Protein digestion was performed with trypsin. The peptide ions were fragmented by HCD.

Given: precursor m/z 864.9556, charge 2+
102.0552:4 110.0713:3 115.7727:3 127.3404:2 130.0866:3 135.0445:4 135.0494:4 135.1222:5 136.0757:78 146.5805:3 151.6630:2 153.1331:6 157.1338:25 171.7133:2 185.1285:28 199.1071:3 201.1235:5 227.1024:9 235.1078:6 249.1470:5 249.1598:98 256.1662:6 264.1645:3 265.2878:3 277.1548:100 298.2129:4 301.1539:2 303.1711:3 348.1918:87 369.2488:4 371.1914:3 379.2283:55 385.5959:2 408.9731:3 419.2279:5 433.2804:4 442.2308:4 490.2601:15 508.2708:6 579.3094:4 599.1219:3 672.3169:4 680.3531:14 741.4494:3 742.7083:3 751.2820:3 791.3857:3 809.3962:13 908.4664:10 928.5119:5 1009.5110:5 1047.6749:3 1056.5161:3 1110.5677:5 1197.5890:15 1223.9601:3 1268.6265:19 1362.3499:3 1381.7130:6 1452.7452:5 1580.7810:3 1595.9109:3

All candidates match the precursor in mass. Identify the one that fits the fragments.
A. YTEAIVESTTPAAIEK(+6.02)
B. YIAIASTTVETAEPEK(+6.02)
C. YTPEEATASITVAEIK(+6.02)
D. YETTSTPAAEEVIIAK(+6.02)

The answer is B, YIAIASTTVETAEPEK(+6.02).

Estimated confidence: 0.99
Assigned peaks:
277.1548 → b2
249.1598 → a2
348.1918 → b3
136.0757 → imm(Y)
379.2283 → y3
185.1285 → internal IA
157.1338 → internal IA-CO
1268.6265 → y12
1197.5890 → y11
490.2601 → y4-H2O
680.3531 → y6
809.3962 → y7
908.4664 → y8
227.1024 → internal EP
508.2708 → y4
256.1662 → internal AIA
153.1331 → y1
1381.7130 → y13
135.1222 → y1-H2O
1452.7452 → y14
1110.5677 → y10
1009.5110 → y9
201.1235 → internal TV
579.3094 → y5
102.0552 → imm(E)
298.2129 → internal IAI
369.2488 → internal IAIA
264.1645 → y2-H2O
199.1071 → internal EP-CO
791.3857 → y7-H2O